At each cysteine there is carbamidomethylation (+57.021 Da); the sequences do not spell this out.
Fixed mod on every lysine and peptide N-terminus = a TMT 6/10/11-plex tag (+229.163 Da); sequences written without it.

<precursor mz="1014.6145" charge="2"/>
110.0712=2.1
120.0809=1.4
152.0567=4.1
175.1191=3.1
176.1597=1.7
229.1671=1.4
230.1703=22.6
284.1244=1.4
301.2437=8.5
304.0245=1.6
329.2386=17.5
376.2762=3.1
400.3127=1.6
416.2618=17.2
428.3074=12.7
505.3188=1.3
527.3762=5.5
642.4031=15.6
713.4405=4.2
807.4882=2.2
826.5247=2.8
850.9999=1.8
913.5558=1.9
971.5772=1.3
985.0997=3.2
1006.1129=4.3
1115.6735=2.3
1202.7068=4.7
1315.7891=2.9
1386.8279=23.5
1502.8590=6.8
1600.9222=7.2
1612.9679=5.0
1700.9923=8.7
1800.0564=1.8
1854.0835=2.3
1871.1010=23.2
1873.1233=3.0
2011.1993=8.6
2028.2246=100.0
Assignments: 175.1191 y1 +R; 416.2618 y4 +LAG; 1115.6735 y9; 1202.7068 y10 +S; 1315.7891 y11 +L; 1386.8279 y12 +A; 1600.9222 y14 +VD; 329.2386 b1 +V; 428.3074 b2 +V; 527.3762 b3 +V; 642.4031 b4 +D; 713.4405 b5 +A; 826.5247 b6 +L; 913.5558 b7 +S; 1612.9679 b12; 301.2437 a1; 400.3127 a2; 2028.2246 prec; 230.1703 tag ion
Top candidate: VVVDALSGLKGDLAGR - very strong
Backbone bonds with an ion: 9 of 15
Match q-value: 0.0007
Source protein: Creatine kinase U-type, mitochondrial (CKMT1A, P12532)
Protein positions: 190-205
Species: Homo sapiens
Precursor neutral mass: 2027.214 Da

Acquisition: The sample under study is from Homo sapiens. Sample conditions: material: esophageal biopsy; multiplexed: Barrett's esophagus, paired adjacent normal and non-Barrett's control biopsies. Proteins were subjected to digestion with trypsin. For these measurements the instrument was Q Exactive HF-X. The software merged each recognised isotope cluster into one peak at charge 1.